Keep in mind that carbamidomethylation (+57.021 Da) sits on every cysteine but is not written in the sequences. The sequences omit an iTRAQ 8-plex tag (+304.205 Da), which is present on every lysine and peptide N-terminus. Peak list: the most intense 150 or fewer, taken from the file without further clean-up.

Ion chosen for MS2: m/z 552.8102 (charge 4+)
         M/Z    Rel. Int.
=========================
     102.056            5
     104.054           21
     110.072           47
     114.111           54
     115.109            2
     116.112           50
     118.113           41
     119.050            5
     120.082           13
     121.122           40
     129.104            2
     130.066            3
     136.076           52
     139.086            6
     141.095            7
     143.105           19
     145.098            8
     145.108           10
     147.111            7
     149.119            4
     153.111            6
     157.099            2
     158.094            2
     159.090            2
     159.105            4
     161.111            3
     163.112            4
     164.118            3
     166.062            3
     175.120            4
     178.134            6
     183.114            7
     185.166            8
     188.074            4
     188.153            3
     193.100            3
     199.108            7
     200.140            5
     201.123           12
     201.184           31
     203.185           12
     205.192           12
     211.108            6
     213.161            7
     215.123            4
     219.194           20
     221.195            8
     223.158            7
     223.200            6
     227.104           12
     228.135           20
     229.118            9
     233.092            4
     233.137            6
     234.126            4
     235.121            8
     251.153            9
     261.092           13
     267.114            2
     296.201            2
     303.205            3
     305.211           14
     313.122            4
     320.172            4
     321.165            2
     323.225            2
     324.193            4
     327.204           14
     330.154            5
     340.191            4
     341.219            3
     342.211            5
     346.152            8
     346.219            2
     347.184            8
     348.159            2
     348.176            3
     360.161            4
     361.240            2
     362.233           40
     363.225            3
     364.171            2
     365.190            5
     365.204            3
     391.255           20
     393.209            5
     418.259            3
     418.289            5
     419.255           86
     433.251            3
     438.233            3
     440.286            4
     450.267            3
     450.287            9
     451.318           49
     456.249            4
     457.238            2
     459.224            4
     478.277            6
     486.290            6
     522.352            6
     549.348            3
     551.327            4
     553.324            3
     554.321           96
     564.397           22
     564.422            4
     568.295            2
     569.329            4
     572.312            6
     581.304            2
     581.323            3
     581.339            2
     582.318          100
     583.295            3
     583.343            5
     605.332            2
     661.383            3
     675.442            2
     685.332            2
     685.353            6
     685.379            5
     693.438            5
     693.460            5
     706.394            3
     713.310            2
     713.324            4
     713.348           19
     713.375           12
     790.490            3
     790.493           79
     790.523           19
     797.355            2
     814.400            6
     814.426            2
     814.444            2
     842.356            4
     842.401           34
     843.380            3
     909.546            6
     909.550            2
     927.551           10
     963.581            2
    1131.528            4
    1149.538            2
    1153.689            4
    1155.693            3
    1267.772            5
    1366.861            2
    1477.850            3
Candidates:
1. GGYMEVINLHPEIK: 99%
PTMs: only the fixed ones | Calculated mass: 2207.2234 Da | Mass error: -5.3 ppm | Explained intensity: 60% | Bond coverage: 11 of 13 | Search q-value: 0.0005 | Source protein: alanine transaminase (GPT2, A0ABI7W8L2) | Residues: 508-521 | Protein's organism: Felis catus | Measured neutral mass: 2207.212 Da | Order not fixed by the main ion series: I7-L9
Peaks accounted for:
E immonium	102.056
M immonium	104.054
H immonium	110.072
reporter ion	114.111
reporter ion	115.109
reporter ion	116.112
reporter ion	118.113
reporter ion	121.122
Y immonium	136.076
internal VI-CO	185.166
internal PE-CO	199.108
internal IN-CO	200.140
internal EV-CO	201.123
internal EV-H2O	211.108
internal VI	213.161
internal PE	227.104
internal IN	228.135
internal EV	229.118
internal ME-CO	233.092
internal ME	261.092
intact tag	305.211
internal VIN	327.204
internal INL	341.219
b1	362.233
internal NLH	365.190
a2	391.255
b2	419.255
internal VINL	440.286
y1	451.318
internal INLH	478.277
y2	564.397
y7-NH3 2+	569.329
b3	582.318
y3-H2O	675.442
y3	693.438
b4	713.348
y4	790.493
b12-NH3 2+	814.400
b5	842.401
y5-H2O	909.546
y5	927.551
y8	1267.772
y10-H2O	1477.850

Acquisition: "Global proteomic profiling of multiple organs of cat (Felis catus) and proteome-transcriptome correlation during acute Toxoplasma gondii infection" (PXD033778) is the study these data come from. The sample was prepared from Felis catus. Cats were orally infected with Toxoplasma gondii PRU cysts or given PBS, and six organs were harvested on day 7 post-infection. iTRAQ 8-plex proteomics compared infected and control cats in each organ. Conditions of this sample: time: 7 days post-infection. Peptides were produced with trypsin as the protease. These spectra were measured on TripleTOF 5600.